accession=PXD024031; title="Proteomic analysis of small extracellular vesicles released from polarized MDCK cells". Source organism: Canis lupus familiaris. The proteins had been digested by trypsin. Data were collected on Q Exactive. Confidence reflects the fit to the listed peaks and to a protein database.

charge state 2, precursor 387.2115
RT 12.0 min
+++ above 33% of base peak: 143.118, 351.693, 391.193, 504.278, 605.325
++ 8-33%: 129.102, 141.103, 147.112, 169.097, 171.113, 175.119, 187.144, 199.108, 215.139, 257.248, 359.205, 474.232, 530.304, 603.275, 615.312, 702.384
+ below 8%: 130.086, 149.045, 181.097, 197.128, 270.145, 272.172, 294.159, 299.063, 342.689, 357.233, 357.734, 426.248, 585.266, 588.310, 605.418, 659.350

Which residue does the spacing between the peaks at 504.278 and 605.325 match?
A residue mass of 101.048, that of threonine (T), matches the observed gap of 101.047.

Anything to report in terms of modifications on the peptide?
No reportable modification.

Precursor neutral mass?
The m/z less the proton mass (1.00728), all multiplied by 2, is 772.408 Da.

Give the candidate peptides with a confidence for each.
1. APTISER, 99%

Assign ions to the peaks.
141.103 a2, 169.097 b2, 171.113 internal-PT-CO, 175.119 y1, 181.097 internal-PT-H2O, 187.144 internal-TI-CO, 197.128 internal-TI-H2O, 199.108 internal-PT, 215.139 internal-TI, 270.145 b3, 294.159 y5-H2O++, 342.689 y6-H2O++, 351.693 y6++, 391.193 y3, 504.278 y4, 605.325 y5, 702.384 y6

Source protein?
Serine/threonine-protein kinase OSR1 (OXSR1, A0A8P0NZQ8), residues 308 to 314.